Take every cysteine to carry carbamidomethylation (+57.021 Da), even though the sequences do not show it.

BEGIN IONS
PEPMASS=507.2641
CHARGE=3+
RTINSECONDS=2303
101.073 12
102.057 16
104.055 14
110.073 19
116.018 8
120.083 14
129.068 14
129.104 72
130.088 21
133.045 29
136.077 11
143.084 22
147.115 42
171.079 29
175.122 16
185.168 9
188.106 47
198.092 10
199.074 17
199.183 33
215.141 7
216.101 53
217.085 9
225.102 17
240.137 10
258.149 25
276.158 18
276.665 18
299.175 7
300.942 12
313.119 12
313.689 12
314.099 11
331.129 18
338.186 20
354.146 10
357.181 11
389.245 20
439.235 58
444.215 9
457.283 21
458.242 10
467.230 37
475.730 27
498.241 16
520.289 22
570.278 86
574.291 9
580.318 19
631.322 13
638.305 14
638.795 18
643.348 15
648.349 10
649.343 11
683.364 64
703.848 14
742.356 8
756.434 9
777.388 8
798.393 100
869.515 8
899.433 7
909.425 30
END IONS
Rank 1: IIQNHFEEFSQK (probable)
Modified residues: none
Formula: C69H102N18O21
Calculated monoisotopic mass: 1518.7467 Da
Matched intensity: 14%
Cleavages seen: 3 of 11
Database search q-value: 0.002
Source protein: RNA polymerase sigma-54 factor (rpoN, A0A1D2LU76)
Observed mass: 1518.770 Da
Residues whose order the peaks leave open: I2-E7, E8-Q11
Explained peaks:
147.115  y1
638.305  y5
703.848  y11++
130.088  y1-NH3
258.149  y2-NH3
638.795  y10-NH3++
199.183  a2
110.073  imm. H
120.083  imm. F

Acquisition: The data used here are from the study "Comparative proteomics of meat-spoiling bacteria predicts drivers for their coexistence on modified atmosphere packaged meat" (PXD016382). Recorded for this sample: material: bacterial cells; medium: meat simulation medium; time: exponential growth phase. The protease used was trypsin. Tandem mass spectra were obtained on Q Exactive HF-X by means of HCD fragmentation.